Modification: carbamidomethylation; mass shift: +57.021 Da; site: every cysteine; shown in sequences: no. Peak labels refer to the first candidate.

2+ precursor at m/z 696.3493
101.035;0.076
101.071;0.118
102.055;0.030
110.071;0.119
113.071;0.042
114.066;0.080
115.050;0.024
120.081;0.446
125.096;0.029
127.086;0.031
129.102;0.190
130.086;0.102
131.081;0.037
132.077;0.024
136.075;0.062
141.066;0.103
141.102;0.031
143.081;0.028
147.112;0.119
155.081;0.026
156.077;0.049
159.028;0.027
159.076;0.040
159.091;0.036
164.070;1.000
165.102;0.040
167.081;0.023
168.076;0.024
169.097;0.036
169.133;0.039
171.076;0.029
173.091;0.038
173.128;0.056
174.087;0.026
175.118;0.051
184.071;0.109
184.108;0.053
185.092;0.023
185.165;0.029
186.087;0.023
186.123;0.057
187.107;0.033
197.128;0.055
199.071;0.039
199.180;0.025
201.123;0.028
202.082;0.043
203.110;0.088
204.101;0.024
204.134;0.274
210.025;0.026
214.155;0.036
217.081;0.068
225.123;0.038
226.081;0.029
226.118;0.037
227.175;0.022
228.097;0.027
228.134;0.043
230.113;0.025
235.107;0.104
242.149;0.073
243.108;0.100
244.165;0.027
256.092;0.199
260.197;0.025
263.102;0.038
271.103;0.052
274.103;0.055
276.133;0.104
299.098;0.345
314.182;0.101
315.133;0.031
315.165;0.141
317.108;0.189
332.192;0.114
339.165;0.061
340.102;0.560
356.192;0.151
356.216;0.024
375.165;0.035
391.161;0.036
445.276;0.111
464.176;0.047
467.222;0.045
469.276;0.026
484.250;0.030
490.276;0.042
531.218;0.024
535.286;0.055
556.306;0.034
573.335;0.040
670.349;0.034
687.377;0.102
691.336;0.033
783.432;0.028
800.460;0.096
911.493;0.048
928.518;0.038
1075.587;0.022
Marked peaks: b1 at 101.035; Q immonium at 101.071; F immonium at 120.081; y1-H2O at 129.102; y1-NH3 at 130.086; y1 at 147.112; a2 at 174.087; b2-H2O at 184.071; y2-H2O at 186.123; y2-NH3 at 187.107; b2 at 202.082; y2 at 204.134; b3-H2O at 299.098; y3-H2O at 314.182; y3-NH3 at 315.165; b3 at 317.108; y3 at 332.192; internal QLN at 356.192; internal DFQ at 391.161; y4 at 445.276; b4 at 464.176; internal LNQL at 469.276; internal QLNQ at 484.250; y5-NH3 at 556.306; y5 at 573.335; y6-NH3 at 670.349; y6 at 687.377; y7-NH3 at 783.432; y7 at 800.460; y8-NH3 at 911.493; y8 at 928.518; y9 at 1075.587
Best hit: [Carbamyl]-GTDFQLNQLQGK
Match probability: 90%
Modifications: carbamylation on the N-terminus
Molecular formula: C59H94N18O21
Calculated mass: 1390.6841 Da
Precursor mass error: -0.0 ppm
Matched intensity: 42%
Residues whose order the peaks leave open: none

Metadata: The sample is from Rattus norvegicus. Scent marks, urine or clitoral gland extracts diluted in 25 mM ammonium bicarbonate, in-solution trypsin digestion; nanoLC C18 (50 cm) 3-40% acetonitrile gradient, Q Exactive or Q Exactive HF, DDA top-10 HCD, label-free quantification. Conditions of this sample: method: nanoLC-MS/MS, data-dependent acquisition, label-free. The peptides result from digestion with trypsin.